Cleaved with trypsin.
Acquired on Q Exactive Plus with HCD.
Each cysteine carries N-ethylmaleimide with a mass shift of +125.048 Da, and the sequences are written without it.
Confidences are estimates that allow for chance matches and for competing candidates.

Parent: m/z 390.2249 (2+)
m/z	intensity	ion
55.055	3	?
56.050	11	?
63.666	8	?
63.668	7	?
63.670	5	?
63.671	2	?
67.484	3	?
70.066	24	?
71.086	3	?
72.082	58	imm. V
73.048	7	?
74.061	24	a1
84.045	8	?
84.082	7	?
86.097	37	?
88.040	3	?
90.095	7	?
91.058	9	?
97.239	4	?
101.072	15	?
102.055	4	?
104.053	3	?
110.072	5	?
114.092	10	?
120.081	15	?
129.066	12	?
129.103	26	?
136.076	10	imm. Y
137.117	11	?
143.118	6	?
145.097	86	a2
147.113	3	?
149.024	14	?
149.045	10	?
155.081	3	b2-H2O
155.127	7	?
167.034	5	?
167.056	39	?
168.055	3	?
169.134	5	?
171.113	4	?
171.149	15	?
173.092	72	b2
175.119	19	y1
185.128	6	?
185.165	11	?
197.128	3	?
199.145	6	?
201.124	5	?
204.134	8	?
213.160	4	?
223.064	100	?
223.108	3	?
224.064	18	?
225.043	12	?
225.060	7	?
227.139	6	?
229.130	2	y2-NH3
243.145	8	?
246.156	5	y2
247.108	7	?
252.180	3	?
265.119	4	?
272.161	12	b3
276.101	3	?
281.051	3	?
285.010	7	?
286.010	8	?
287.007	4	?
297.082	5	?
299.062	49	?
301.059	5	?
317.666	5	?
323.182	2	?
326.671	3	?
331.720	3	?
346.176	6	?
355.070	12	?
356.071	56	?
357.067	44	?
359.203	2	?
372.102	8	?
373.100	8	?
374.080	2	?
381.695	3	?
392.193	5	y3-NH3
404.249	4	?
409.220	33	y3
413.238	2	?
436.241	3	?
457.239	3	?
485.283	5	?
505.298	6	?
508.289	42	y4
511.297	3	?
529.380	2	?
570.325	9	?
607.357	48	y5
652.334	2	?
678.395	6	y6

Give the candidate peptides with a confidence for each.
- TAVVYAR (0.99)